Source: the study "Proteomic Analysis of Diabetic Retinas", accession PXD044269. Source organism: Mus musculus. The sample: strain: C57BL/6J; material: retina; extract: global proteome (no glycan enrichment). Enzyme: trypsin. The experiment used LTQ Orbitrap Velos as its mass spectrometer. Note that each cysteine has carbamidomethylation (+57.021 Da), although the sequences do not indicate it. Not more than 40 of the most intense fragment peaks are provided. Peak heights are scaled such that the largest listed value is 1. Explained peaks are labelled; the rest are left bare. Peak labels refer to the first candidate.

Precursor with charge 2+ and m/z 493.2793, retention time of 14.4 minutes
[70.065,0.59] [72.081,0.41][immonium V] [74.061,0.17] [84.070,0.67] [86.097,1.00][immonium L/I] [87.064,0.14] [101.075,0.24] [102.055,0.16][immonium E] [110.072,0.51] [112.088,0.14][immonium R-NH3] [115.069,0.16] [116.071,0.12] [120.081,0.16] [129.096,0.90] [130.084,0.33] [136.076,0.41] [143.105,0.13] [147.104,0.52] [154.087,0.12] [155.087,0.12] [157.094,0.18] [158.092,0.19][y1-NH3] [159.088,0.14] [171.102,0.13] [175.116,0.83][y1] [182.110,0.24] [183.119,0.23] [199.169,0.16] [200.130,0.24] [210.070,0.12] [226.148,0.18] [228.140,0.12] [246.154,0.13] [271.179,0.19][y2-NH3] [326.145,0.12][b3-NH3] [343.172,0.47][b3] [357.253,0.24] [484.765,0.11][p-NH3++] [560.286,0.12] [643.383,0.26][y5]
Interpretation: REGQVQLR
Confidence: 60%
Other possibilities: another sequence or form 40%
Neutral mass: 984.544 Da